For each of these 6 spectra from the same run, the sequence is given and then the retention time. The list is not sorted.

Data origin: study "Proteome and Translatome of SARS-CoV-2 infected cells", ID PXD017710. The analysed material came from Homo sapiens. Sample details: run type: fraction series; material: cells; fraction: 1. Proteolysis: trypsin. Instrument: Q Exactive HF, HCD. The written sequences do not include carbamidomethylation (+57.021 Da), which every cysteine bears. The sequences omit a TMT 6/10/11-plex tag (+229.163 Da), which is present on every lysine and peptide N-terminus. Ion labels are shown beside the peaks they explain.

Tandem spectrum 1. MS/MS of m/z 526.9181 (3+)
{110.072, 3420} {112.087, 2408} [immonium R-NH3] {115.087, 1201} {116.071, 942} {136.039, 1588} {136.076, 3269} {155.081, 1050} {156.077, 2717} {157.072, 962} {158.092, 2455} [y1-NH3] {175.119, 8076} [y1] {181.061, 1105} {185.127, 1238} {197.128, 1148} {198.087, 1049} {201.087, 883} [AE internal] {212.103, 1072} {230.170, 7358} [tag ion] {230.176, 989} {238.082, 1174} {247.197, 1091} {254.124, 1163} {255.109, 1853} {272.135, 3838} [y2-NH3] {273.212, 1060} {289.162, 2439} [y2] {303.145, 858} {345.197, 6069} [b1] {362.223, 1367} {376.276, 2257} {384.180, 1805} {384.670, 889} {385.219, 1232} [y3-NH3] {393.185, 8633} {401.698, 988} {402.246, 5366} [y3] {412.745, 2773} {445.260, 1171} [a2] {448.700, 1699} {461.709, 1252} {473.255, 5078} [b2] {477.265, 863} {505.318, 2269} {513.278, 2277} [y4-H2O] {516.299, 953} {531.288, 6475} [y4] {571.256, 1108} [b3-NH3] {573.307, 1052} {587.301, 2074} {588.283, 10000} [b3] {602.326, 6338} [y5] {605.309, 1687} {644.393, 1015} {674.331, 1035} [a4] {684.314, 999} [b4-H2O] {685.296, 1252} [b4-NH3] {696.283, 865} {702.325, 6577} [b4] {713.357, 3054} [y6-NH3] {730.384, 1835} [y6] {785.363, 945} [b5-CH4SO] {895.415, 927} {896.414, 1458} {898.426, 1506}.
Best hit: DQDNM[+15.9949]QAELNR - 0.99
Retention time: 13.5 min

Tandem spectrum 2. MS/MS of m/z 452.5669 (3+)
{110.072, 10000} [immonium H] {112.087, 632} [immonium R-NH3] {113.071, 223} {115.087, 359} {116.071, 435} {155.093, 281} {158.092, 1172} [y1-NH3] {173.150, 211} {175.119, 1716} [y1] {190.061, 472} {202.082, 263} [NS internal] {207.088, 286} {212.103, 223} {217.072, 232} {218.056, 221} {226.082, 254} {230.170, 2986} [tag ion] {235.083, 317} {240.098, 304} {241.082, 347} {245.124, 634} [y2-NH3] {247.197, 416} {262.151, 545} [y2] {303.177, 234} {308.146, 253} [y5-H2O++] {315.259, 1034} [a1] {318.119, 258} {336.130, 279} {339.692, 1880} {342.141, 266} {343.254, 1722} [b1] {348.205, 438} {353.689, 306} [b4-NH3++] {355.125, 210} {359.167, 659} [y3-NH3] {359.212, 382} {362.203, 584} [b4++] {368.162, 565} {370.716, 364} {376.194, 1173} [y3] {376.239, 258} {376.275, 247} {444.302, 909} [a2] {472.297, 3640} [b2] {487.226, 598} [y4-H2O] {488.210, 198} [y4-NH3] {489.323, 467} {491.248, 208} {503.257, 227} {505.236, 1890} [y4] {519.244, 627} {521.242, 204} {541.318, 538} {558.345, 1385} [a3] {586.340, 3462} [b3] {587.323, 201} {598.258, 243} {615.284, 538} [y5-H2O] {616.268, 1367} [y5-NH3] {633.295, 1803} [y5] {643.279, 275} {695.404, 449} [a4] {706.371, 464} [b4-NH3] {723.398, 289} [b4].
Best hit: LENHQENSR - 0.99
Retention time: 9.5 min

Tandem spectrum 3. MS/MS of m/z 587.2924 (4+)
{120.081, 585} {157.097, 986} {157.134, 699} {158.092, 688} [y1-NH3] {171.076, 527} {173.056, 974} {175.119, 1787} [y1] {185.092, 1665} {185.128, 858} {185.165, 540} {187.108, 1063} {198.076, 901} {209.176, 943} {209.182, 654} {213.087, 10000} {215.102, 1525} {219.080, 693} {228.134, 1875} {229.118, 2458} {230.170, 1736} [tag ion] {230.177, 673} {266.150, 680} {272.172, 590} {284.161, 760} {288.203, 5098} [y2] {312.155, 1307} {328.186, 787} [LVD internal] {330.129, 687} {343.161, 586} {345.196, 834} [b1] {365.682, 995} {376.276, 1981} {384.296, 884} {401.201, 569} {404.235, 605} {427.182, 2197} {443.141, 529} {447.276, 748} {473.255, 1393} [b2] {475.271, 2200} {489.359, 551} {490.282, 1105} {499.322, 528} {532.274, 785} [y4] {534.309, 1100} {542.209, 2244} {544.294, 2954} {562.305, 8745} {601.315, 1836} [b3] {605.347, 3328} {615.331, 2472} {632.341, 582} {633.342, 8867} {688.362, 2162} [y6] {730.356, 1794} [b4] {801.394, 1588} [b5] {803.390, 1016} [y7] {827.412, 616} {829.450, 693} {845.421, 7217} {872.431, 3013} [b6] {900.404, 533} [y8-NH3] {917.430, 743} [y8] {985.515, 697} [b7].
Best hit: DQQEAALVDMVNDGVEDLR - 0.99
Retention time: 104.3 min

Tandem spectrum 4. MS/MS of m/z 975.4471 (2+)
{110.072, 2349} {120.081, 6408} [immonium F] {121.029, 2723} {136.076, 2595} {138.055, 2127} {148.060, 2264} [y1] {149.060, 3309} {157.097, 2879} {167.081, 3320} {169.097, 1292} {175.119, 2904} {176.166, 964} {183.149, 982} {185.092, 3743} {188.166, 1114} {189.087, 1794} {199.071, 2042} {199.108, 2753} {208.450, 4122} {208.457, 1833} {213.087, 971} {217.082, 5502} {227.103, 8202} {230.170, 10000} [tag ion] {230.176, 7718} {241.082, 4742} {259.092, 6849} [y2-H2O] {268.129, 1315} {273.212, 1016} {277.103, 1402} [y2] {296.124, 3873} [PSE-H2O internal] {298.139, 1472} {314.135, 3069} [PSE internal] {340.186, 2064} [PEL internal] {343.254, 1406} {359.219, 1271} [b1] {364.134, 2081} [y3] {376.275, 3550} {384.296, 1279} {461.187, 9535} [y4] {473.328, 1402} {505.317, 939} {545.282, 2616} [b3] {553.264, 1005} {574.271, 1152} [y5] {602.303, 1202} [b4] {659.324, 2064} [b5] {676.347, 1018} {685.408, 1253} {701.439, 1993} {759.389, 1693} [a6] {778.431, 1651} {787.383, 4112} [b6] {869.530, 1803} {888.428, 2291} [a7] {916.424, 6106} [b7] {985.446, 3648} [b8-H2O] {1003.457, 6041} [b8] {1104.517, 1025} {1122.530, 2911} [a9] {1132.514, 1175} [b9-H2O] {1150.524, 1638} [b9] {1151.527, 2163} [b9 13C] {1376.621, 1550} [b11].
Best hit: EGEGGQESFPELPSEE - 0.99
Retention time: 81.4 min

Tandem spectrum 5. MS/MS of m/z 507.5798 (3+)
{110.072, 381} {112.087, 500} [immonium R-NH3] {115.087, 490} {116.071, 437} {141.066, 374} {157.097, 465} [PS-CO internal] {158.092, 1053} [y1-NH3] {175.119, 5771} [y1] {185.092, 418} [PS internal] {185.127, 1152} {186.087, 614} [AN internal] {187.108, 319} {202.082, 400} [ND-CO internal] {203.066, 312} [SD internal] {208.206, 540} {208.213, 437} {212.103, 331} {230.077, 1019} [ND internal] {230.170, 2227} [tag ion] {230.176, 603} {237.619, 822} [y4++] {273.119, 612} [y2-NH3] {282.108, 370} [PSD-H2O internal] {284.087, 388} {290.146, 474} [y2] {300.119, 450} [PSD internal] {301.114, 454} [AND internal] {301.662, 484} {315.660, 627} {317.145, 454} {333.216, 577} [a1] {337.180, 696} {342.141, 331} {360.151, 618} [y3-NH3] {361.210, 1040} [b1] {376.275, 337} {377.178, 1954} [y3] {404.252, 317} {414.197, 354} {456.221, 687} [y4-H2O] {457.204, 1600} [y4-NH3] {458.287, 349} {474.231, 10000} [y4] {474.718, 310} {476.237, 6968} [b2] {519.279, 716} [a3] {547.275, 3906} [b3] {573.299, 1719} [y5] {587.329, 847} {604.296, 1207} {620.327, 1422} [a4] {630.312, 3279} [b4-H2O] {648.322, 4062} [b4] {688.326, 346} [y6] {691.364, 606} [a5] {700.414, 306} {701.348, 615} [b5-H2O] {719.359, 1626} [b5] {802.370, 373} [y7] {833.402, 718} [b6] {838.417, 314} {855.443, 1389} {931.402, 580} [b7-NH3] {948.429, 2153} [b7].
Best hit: MDATANDVPSDR - 0.99
Retention time: 29.5 min

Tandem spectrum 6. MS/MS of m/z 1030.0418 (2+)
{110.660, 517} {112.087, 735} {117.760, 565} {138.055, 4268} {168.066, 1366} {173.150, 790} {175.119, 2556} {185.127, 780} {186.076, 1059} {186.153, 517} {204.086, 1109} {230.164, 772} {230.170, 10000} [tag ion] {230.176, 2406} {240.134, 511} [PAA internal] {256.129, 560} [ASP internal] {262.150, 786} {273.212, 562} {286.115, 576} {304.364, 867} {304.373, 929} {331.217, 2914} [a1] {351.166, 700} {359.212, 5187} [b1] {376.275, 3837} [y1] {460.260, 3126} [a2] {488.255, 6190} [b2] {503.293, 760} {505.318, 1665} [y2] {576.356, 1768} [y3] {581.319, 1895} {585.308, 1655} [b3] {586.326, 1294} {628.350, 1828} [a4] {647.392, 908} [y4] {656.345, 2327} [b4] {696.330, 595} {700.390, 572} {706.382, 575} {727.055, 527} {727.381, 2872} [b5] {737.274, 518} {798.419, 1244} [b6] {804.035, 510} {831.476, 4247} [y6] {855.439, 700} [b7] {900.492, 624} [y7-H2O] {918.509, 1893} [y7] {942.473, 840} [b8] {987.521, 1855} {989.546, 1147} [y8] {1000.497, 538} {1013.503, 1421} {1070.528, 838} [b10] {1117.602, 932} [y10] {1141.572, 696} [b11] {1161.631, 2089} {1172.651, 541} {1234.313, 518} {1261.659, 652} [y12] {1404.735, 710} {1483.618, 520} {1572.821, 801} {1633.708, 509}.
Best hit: EEPAAAGSGAASPSAAEK - 0.99
Retention time: 32.5 min